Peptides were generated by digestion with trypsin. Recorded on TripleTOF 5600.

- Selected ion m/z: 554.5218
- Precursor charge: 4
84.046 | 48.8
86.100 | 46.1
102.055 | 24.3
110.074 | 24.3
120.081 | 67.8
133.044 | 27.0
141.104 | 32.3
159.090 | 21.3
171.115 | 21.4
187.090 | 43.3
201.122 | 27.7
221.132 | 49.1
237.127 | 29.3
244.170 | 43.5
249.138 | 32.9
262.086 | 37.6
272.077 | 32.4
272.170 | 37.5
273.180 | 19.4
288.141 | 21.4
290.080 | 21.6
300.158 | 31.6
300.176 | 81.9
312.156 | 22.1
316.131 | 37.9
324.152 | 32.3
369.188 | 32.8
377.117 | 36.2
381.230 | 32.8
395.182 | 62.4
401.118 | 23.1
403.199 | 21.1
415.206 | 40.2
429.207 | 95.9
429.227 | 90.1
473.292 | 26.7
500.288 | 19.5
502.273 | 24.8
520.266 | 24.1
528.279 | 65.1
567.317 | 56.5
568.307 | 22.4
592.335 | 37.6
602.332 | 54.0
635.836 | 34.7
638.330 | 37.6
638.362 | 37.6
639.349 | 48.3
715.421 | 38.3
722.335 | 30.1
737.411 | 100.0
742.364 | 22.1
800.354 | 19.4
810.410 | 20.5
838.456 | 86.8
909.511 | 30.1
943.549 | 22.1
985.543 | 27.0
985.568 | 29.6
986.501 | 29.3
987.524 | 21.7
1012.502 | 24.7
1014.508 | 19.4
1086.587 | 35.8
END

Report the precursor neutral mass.
The value is 2214.058 Da, the product of (m/z − 1.00728) and 4.

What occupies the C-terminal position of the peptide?
K, that is, lysine.

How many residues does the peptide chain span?
Its length is 18 residues.

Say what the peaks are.
y2 +PK = 244.170 | y3 +H = 381.230 | y4 +W = 567.317 | y5 +A = 638.330 | y6 +V = 737.411 | y7 +T = 838.456 | y8 +F = 985.543 | y9 +T = 1086.587 | y11 2+ +SP = 635.836 | b2 +LW = 300.176 | b3 +E = 429.207 | b4 +V = 528.279 | a4 = 500.288 | internal-C(cam)ES = 377.117 | internal-AWH = 395.182 | immonium E-H2O = 84.046 | immonium E = 102.055 | immonium H = 110.074 | immonium F = 120.081 | immonium C(cam) = 133.044 | immonium W = 159.090

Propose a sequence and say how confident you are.
LWEVQC(cam)ESPTFTVAWHPK (0.99)

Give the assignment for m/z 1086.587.
For m/z 1086.587, the assignment is y9: the last 9 residues (TFTVAWHPK), charge 1+.

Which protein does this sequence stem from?
THO complex subunit 3 (THOC3, Q96J01), residues 301 to 318.

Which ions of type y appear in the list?
y2, y3, y4, y5, y6, y7, y8, y9 and y11.